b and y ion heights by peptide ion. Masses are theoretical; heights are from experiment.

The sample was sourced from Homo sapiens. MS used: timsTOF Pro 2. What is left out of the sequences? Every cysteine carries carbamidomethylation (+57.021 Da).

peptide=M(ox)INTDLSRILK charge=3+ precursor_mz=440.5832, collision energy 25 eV
260.197: 66 y2
261.127: 68 b2
373.281: 75 y3
422.766: 44 y7++
473.290: 76 y8++
474.234: 100 b8++
529.382: 28 y4
530.311: 63 y9++
586.854: 67 y10++
616.414: 26 y5
729.498: 43 y6
844.525: 36 y7
945.573: 29 y8
947.461: 17 b8
1059.616: 32 y9

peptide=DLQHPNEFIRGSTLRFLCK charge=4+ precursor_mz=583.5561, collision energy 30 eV
357.177: 81 b3
494.236: 42 b4
541.295: 93 y9++
567.296: 100 y4
619.345: 80 y10++
723.397: 58 y5
748.368: 72 b13++
749.422: 55 y12++
813.943: 72 y13++
870.964: 61 y14++
919.491: 83 y15++
937.529: 6 y7

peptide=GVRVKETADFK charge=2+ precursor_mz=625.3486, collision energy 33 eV
294.181: 46 y2
313.198: 96 b3
412.267: 89 b4
480.245: 53 y4
540.362: 35 b5
581.293: 74 y5
669.404: 35 b6
770.452: 49 b7
841.489: 100 b8
937.499: 34 y8
956.516: 66 b9
1093.600: 33 y9
1103.584: 52 b10

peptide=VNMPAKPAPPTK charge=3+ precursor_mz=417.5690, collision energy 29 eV
214.119: 69 b2
248.160: 37 y2
345.213: 43 y3
442.266: 100 y4
519.294: 57 y10++
610.356: 15 y6
738.451: 34 y7
906.541: 32 y9

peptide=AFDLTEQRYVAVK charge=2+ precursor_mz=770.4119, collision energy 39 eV
147.113: 8 y1
246.181: 100 y2
334.140: 81 b3
447.224: 19 b4
548.271: 73 b5
677.314: 97 b6
735.451: 21 y6
805.373: 64 b7
863.510: 69 y7
961.474: 92 b8
992.552: 78 y8
1093.600: 21 y9
1124.537: 76 b9
1206.684: 43 y10
1223.605: 48 b10
1294.643: 37 b11
1393.711: 62 b12

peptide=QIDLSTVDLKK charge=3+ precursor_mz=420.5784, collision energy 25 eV
275.208: 52 y2
357.177: 70 b3
388.292: 57 y3
395.737: 84 y7++
470.261: 46 b4
503.319: 100 y4
509.793: 54 y9++
557.293: 59 b5
557.311: 58 b10++
602.387: 65 y5
703.435: 67 y6
790.467: 64 y7
903.551: 20 y8
1018.578: 42 y9

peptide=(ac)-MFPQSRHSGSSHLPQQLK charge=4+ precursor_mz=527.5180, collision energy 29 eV
432.259: 100 y7++
516.314: 53 y4
519.291: 90 y9++
613.367: 73 y5
659.847: 82 y12++
691.307: 39 b12++
726.451: 79 y6
845.443: 54 y15++
863.510: 43 y7
924.434: 41 b16++
926.430: 49 b7
950.542: 71 y8
1037.574: 35 y9

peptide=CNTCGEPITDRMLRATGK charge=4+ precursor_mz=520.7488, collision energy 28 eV
305.182: 33 y3
376.129: 37 b3
466.777: 63 y8++
574.814: 49 y10++
593.181: 25 b5
631.356: 52 y11++
679.882: 100 y12++
722.223: 26 b6
744.404: 34 y13++
772.914: 63 y14++

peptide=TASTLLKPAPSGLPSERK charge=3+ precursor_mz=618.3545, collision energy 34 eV
308.674: 43 y5++
432.257: 29 y3
442.266: 28 b9++
474.256: 33 b5
485.769: 48 y9++
519.289: 49 y4
521.288: 39 y10++
562.819: 35 b12++
569.814: 35 y11++
587.340: 33 b6
616.341: 100 y5
619.361: 48 b13++
633.862: 53 y12++
690.404: 37 y13++
715.435: 46 b7
786.447: 26 y7
797.470: 30 y15++
840.986: 51 y16++
873.479: 35 y8
883.525: 11 b9
970.532: 25 y9
1124.631: 29 b12
1138.621: 19 y11
1237.715: 12 b13

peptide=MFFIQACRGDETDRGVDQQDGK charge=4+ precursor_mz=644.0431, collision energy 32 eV
279.116: 62 b2
319.161: 48 y3
426.185: 97 b3
501.752: 59 y9++
539.269: 72 b4
559.265: 54 y10++
575.278: 55 y5
609.789: 70 y11++
613.776: 100 b10++
667.327: 13 b5
674.310: 85 y12++
678.297: 80 b11++
731.824: 63 y13++
738.364: 24 b6
760.335: 30 y14++
789.374: 34 y7
846.395: 32 y8
953.919: 44 y17++
1017.948: 48 y18++
1074.490: 45 y19++

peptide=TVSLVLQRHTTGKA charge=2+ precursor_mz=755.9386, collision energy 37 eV
376.219: 100 y4
613.392: 77 b6
897.552: 70 b8
1011.569: 66 y9
1034.611: 79 b9
1110.638: 82 y10